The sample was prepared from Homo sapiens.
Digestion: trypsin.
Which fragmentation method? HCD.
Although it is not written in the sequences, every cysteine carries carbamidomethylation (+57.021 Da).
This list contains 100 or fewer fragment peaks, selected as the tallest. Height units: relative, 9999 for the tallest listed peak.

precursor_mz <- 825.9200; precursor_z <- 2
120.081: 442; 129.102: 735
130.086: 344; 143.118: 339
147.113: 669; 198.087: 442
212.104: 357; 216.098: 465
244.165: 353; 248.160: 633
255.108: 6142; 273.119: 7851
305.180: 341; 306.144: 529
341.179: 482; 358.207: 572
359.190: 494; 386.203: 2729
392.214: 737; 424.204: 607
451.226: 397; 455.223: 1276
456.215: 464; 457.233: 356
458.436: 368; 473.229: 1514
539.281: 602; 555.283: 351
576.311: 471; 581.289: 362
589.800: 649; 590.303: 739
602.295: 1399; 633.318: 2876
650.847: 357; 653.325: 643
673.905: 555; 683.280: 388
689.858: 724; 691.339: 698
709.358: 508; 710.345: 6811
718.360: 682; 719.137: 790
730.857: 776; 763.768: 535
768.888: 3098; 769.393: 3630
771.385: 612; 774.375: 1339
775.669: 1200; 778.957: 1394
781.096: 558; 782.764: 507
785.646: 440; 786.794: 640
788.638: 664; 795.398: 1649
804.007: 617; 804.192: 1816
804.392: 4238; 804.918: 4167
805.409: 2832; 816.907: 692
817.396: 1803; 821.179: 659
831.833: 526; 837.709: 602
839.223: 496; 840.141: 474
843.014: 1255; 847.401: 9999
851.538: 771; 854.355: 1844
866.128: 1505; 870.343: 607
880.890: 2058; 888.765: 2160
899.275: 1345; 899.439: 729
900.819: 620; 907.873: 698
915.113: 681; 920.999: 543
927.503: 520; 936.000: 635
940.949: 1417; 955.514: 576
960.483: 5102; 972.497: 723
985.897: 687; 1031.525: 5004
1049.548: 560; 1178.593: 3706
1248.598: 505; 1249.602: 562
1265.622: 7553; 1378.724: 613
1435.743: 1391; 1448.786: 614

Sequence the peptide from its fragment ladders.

Precursor m/z = 825.9200, charge = 2+, neutral mass = 1649.825 Da.

y ladder, starting at 19.018 for water plus a proton, read from the C-terminus:
y1 147.113: +128.095 = K
y2 248.160: +101.047 = T
y3 305.180: +57.020 = G
y4 392.214: +87.034 = S
y5 539.281: +147.067 = F
y6 653.325: +114.044 = N
y7 710.345: +57.020 = G
y8 847.401: +137.056 = H
y9 960.483: +113.082 = L/I
y10 1031.525: +71.042 = A
y11 1178.593: +147.068 = F
y12 1265.622: +87.029 = S
y14 1435.743: +170.121 = a gap, perhaps A + V, or G + L/I
Beyond the last y ion, up to the whole peptide (MH+): 215.09 = a gap, perhaps N + T, or Q + S

The b-ion series, read from the N-terminus, with a start of 1.007 (one proton):
b2 216.098: +215.091 = a gap, perhaps N + T, or Q + S
b3 273.119: +57.021 = G
b4 386.203: +113.084 = L/I
b5 473.229: +87.026 = S
b7 691.339: +218.110 = a gap, perhaps A + F

Partial sequence: [215.091 Da]GLSFALHGNFSGTK. I and L are not distinguished.

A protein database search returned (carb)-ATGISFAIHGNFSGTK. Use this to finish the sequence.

Gap 215.091 -> (carb)-AT (215.091)
Total: 1649.816 Da calculated, 1649.825 Da from the precursor.

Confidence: 99%
Fragment annotation:
* 120.081 = immonium F
* 129.102 = y1-H2O
* 130.086 = y1-NH3
* 147.113 = y1
* 198.087 = b2-H2O
* 216.098 = b2
* 248.160 = y2
* 255.108 = b3-H2O
* 273.119 = b3
* 305.180 = y3
* 306.144 = int(SFA)
* 358.207 = a4
* 359.190 = int(TGIS)
* 386.203 = b4
* 392.214 = y4
* 424.204 = y8++
* 455.223 = b5-H2O
* 473.229 = b5
* 539.281 = y5
* 581.289 = y11-NH3++
* 589.800 = y11++
* 590.303 = y11++ isotope
* 602.295 = b6-H2O
* 633.318 = y12++
* 653.325 = y6
* 689.858 = y13++
* 691.339 = b7
* 709.358 = y14-H2O++
* 710.345 = y7
* 718.360 = y14++
* 768.888 = y15++
* 769.393 = y15++ isotope
* 816.907 = parent-H2O++
* 817.396 = parent-NH3++
* 847.401 = y8
* 960.483 = y9
* 1031.525 = y10
* 1178.593 = y11
* 1248.598 = y12-NH3
* 1249.602 = y12-NH3 isotope
* 1265.622 = y12
* 1435.743 = y14